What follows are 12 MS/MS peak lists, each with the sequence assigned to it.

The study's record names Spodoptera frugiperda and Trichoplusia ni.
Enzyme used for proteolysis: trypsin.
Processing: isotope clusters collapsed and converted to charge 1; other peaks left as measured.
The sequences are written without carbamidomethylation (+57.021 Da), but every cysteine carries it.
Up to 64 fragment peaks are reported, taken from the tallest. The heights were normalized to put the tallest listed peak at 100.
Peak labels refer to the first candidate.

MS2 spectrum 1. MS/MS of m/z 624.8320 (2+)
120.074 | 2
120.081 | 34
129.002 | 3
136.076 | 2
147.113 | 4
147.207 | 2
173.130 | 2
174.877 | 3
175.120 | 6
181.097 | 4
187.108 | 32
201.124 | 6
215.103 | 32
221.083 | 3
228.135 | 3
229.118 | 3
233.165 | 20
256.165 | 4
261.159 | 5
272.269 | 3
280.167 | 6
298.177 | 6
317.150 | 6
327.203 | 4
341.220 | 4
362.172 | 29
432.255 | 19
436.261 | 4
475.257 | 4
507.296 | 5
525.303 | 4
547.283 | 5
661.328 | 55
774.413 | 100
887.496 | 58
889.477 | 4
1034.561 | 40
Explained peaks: 175.120 [y1+ +R], 432.255 [y4+ +GSL], 547.283 [y5+ +D], 661.328 [y6+ +N], 774.413 [y7+ +L], 887.496 [y8+ +L], 1034.561 [y9+ +F], 215.103 [b2+ +DV], 362.172 [b3+ +F], 475.257 [b4+ +L], 187.108 [a2+], 173.130 [internal SL-CO], 201.124 [internal SL], 228.135 [internal LN], 233.165 [internal FL-CO], 261.159 [internal FL], 341.220 [internal LLN], 120.081 [Imm-F]
Suggested sequence: DVFLLNDGSLR
Confidence: 99%
Modified residues: none
Monoisotopic mass: 1247.6510 Da
Backbone bonds with an ion: 7 of 10
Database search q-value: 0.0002

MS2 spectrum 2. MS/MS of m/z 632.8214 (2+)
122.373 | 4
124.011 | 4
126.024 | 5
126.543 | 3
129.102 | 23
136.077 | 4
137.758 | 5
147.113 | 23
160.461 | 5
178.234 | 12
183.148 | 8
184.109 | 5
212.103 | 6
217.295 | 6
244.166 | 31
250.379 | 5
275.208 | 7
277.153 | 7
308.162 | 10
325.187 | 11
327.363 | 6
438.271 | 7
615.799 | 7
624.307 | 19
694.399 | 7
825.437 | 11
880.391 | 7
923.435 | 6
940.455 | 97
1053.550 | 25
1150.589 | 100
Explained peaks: 147.113 [y1+ +K], 275.208 [y2+ +K], 438.271 [y3+ +Y], 825.437 [y6+ +MQQ], 940.455 [y7+ +D], 1053.550 [y8+ +L], 1150.589 [y9+ +P], 212.103 [b2+ +NP], 325.187 [b3+ +L], 129.102 [y1-H2O+], 923.435 [y7-NH3+], 308.162 [b3-NH3+], 184.109 [a2+], 624.307 [prec-NH3++], 136.077 [Imm-Y]
Suggested sequence: NPLDMQQYKK
Confidence: 99%
Modified residues: none
Monoisotopic mass: 1263.6282 Da
Backbone bonds with an ion: 7 of 9
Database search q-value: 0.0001

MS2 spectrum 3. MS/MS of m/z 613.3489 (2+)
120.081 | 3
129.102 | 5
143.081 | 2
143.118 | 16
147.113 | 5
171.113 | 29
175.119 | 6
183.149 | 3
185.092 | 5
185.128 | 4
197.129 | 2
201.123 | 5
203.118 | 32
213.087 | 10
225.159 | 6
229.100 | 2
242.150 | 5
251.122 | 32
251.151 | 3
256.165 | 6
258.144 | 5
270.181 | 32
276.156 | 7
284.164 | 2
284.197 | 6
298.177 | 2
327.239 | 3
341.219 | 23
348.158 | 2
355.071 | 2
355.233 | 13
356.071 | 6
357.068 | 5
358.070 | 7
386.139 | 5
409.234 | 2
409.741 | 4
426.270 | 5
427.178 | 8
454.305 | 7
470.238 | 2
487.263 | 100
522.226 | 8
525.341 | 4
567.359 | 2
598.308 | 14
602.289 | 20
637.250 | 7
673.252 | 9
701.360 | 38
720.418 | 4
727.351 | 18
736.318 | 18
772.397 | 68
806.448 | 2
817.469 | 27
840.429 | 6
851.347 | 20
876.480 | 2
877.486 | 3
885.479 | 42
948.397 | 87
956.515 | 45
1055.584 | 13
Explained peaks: 175.119 [y1+ +R], 487.263 [y5+], 602.289 [y6+ +D], 701.360 [y7+ +V], 772.397 [y8+ +A], 885.479 [y9+ +L], 956.515 [y10+ +A], 1055.584 [y11+ +V], 171.113 [b2+ +AV], 270.181 [b3+ +V], 341.219 [b4+ +A], 454.305 [b5+ +L], 525.341 [b6+ +A], 470.238 [y5-NH3+], 143.118 [a2+], 185.092 [internal PS], 185.128 [internal AL], 213.087 [internal DP], 256.165 [internal ALA], 284.197 [internal VAL], 355.233 [internal VALA]
Suggested sequence: AVVALAVDPSGAR
Confidence: 99%
Modified residues: none
Monoisotopic mass: 1224.6826 Da
Backbone bonds with an ion: 8 of 12
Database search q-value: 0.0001

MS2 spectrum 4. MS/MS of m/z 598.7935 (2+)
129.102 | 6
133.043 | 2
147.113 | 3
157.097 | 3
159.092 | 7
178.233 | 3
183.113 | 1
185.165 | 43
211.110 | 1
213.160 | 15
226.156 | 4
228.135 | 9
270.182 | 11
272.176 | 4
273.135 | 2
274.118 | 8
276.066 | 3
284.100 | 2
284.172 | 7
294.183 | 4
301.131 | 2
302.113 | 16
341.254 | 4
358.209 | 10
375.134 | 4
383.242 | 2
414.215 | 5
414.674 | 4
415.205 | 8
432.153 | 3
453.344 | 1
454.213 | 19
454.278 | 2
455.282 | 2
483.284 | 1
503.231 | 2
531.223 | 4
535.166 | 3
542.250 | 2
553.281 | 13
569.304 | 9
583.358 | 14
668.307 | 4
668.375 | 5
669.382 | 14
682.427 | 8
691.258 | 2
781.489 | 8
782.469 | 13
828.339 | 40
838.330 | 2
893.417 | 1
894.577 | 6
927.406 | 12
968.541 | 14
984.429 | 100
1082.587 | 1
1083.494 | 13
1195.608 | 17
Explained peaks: 147.113 [y1+ +K], 294.183 [y2+ +F], 454.213 [y3+ +C], 553.281 [y4+ +V], 668.307 [y5+ +D], 828.339 [y6+ +C], 414.674 [y6++], 927.406 [y7+ +V], 984.429 [y8+ +G], 1083.494 [y9+ +V], 542.250 [y9++], 213.160 [b2+ +IV], 270.182 [b3+ +G], 129.102 [y1-H2O+], 185.165 [a2+], 157.097 [internal VG], 276.066 [internal CD], 375.134 [internal VCD], 432.153 [internal GVCD], 535.166 [internal CDVC], 133.043 [Imm-C(cam)]
Suggested sequence: IVGVCDVCFK
Confidence: 99%
Modified residues: only the fixed ones
Monoisotopic mass: 1195.5730 Da
Backbone bonds with an ion: 9 of 9
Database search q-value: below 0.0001

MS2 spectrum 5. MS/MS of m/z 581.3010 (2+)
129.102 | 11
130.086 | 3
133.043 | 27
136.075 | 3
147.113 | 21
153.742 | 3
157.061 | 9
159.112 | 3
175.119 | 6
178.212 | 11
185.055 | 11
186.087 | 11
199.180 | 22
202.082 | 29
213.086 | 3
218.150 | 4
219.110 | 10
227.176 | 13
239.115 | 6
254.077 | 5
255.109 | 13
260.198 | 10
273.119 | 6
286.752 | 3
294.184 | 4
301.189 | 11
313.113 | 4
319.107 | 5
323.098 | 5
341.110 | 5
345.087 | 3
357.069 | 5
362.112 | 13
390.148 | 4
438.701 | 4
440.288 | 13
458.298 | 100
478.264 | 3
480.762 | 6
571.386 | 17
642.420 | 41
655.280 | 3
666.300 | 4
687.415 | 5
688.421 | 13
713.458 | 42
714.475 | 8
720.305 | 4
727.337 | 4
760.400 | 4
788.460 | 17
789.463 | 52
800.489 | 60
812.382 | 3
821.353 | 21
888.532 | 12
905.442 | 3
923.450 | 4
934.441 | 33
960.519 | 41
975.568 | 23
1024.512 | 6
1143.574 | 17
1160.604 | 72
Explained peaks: 147.113 [y1+ +K], 260.198 [y2+ +I], 458.298 [y4+ +PT], 571.386 [y5+ +L], 642.420 [y6+ +A], 713.458 [y7+ +A], 800.489 [y8+ +S], 960.519 [y9+ +C], 480.762 [y9++], 202.082 [b2+ +SN], 362.112 [b3+ +C], 129.102 [y1-H2O+], 130.086 [y1-NH3+], 440.288 [y4-H2O+], 185.055 [b2-NH3+], 345.087 [b3-NH3+], 319.107 [internal CSA], 390.148 [internal CSAA], 133.043 [Imm-C(cam)]
Suggested sequence: SNCSAALPTIK
Confidence: 99%
Modified residues: only the fixed ones
Monoisotopic mass: 1160.5860 Da
Backbone bonds with an ion: 8 of 10
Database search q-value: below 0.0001

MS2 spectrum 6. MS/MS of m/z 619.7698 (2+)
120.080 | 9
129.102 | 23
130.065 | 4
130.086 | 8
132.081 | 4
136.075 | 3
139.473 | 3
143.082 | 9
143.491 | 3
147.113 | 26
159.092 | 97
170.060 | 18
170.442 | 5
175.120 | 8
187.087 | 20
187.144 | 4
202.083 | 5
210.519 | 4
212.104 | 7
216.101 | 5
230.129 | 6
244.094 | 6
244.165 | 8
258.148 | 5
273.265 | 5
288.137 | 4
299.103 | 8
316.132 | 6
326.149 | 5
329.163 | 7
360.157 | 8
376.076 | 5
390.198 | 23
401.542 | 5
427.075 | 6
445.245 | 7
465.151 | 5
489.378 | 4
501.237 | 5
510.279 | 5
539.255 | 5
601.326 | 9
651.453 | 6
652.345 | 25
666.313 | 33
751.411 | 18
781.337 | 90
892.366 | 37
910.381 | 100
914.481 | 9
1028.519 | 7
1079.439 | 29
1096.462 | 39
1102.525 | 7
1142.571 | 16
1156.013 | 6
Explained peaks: 147.113 [y1+ +K], 390.198 [y3+ +NE], 666.313 [y5+ +FE], 781.337 [y6+ +D], 910.381 [y7+ +E], 1096.462 [y8+ +W], 143.082 [b2+ +AA], 329.163 [b3+ +W], 129.102 [y1-H2O+], 130.086 [y1-NH3+], 258.148 [y2-H2O+], 892.366 [y7-H2O+], 1079.439 [y8-NH3+], 244.094 [internal EN], 288.137 [internal WE-CO], 316.132 [internal WE], 120.080 [Imm-F], 159.092 [Imm-W]
Suggested sequence: AAWEDFENEK
Confidence: 99%
Modified residues: none
Monoisotopic mass: 1237.5251 Da
Backbone bonds with an ion: 6 of 9
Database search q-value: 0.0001

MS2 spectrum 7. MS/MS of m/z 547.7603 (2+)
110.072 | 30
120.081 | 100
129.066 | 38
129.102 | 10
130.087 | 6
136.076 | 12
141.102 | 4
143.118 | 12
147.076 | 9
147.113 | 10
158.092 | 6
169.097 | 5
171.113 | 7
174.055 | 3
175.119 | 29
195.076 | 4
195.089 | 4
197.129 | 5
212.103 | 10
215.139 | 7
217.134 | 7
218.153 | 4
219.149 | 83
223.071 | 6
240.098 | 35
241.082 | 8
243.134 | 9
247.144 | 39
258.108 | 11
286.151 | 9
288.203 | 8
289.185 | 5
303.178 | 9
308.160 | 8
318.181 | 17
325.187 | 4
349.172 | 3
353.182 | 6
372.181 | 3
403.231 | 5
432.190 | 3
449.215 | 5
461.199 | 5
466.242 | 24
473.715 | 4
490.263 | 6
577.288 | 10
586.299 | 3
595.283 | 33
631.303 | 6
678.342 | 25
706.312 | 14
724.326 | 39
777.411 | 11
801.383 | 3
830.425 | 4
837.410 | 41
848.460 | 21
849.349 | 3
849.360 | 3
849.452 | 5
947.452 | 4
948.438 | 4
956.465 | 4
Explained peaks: 175.119 [y1+ +R], 303.178 [y2+ +Q], 466.242 [y3+ +Y], 595.283 [y4+ +E], 724.326 [y5+ +E], 837.410 [y6+ +L], 258.108 [b2+ +EQ], 158.092 [y1-NH3+], 286.151 [y2-NH3+], 449.215 [y3-NH3+], 706.312 [y5-H2O+], 947.452 [y7-H2O+], 948.438 [y7-NH3+], 240.098 [b2-H2O+], 241.082 [b2-NH3+], 353.182 [b3-H2O+], 136.076 [Imm-Y]
Suggested sequence: EQLEEYQR
Confidence: 99%
Modified residues: none
Monoisotopic mass: 1093.5040 Da
Backbone bonds with an ion: 6 of 7
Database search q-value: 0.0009

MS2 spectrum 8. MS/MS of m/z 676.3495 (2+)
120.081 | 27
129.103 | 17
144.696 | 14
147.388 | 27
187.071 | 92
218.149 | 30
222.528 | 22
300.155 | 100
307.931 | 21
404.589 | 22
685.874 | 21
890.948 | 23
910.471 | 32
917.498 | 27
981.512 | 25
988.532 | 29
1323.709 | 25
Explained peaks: 218.149 [y2+ +AK], 910.471 [y8+], 981.512 [y9+ +A], 187.071 [b2+ +DA], 300.155 [b3+ +L], 129.103 [y1-H2O+], 120.081 [Imm-F]
Suggested sequence: DALAADM(+15.99)FALVAK
Confidence: 90%
Modified residues: oxidation on M7
Monoisotopic mass: 1350.6853 Da
Backbone bonds with an ion: 5 of 12
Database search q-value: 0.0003

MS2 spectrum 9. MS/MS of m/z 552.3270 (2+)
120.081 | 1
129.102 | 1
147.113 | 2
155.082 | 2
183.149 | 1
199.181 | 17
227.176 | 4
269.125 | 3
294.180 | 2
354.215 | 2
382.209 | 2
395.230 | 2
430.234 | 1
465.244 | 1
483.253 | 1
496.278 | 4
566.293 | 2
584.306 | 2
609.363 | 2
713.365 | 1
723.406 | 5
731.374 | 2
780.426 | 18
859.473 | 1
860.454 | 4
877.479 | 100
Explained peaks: 147.113 [y1+ +K], 294.180 [y2+ +F], 395.230 [y3+ +T], 496.278 [y4+ +T], 609.363 [y5+ +L], 723.406 [y6+ +N], 780.426 [y7+ +G], 877.479 [y8+ +P], 227.176 [b2+ +LL], 129.102 [y1-H2O+], 859.473 [y8-H2O+], 860.454 [y8-NH3+], 430.234 [y8-H2O++], 199.181 [a2+], 155.082 [internal PG], 269.125 [internal PGN], 382.209 [internal LPGN], 584.306 [internal PGNLTT], 120.081 [Imm-F]
Suggested sequence: LLPGNLTTFK
Confidence: 99%
Modified residues: none
Monoisotopic mass: 1102.6386 Da
Backbone bonds with an ion: 8 of 9
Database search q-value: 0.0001

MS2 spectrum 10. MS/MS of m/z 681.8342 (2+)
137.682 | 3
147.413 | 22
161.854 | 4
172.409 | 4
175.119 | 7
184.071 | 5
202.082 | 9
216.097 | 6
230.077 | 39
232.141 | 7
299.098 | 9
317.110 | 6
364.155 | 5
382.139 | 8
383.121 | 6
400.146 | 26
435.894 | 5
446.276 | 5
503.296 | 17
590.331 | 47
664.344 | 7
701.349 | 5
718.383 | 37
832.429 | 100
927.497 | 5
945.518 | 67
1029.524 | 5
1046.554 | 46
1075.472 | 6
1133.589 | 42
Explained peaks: 175.119 [y1+ +R], 232.141 [y2+ +G], 446.276 [y4+ +TL], 503.296 [y5+ +G], 590.331 [y6+ +S], 718.383 [y7+ +Q], 832.429 [y8+ +N], 945.518 [y9+ +L], 1046.554 [y10+ +T], 1133.589 [y11+ +S], 230.077 [b2+ +ND], 317.110 [b3+ +S], 701.349 [y7-NH3+], 927.497 [y9-H2O+], 1029.524 [y10-NH3+], 299.098 [b3-H2O+], 400.146 [b4-H2O+], 202.082 [a2+], 216.097 [internal QS]
Suggested sequence: NDSTLNQSGTLGR
Confidence: 99%
Modified residues: none
Monoisotopic mass: 1361.6535 Da
Backbone bonds with an ion: 10 of 12
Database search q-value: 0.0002

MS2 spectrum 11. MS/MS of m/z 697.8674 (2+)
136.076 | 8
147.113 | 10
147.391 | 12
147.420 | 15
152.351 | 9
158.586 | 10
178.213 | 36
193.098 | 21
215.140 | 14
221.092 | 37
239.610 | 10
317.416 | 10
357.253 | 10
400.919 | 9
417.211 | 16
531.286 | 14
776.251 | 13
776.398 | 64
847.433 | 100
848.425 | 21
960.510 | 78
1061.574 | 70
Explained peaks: 776.398 [y7+], 847.433 [y8+ +A], 960.510 [y9+ +L], 1061.574 [y10+ +T], 531.286 [y10++], 221.092 [b2+ +GY], 417.211 [b4-H2O+], 193.098 [a2+], 215.140 [internal LT], 136.076 [Imm-Y]
Suggested sequence: GYLTLATDEAGKR
Confidence: 90%
Modified residues: none
Monoisotopic mass: 1393.7201 Da
Backbone bonds with an ion: 5 of 12
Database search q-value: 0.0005

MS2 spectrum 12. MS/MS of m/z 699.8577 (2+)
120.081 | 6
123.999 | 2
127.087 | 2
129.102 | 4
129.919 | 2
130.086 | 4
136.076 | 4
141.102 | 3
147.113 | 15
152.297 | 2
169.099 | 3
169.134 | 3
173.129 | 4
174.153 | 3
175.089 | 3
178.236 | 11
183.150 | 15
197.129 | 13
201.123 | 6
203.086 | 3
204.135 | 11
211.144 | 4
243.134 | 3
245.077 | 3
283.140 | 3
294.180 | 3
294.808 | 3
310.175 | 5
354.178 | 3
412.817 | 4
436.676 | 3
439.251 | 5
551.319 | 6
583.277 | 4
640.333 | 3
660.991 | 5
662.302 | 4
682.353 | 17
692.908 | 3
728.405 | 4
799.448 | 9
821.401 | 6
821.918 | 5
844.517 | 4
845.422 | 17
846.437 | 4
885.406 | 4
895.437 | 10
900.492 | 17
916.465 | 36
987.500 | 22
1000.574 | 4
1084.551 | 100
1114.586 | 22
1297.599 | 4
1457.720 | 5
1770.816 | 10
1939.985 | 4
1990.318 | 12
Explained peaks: 147.113 [y1+ +K], 310.175 [y2+ +Y], 551.319 [y4+ +QL], 682.353 [y5+ +M], 845.422 [y6+ +Y], 916.465 [y7+ +A], 987.500 [y8+ +A], 1084.551 [y9+ +P], 201.123 [b2+ +LS], 129.102 [y1-H2O+], 130.086 [y1-NH3+], 173.129 [a2+], 141.102 [internal PA-CO], 169.099 [internal PA], 283.140 [internal NPA], 354.178 [internal NPAA], 136.076 [Imm-Y]
Suggested sequence: LSNPAAYMQLYK
Confidence: 99%
Modified residues: none
Monoisotopic mass: 1397.7013 Da
Backbone bonds with an ion: 9 of 11
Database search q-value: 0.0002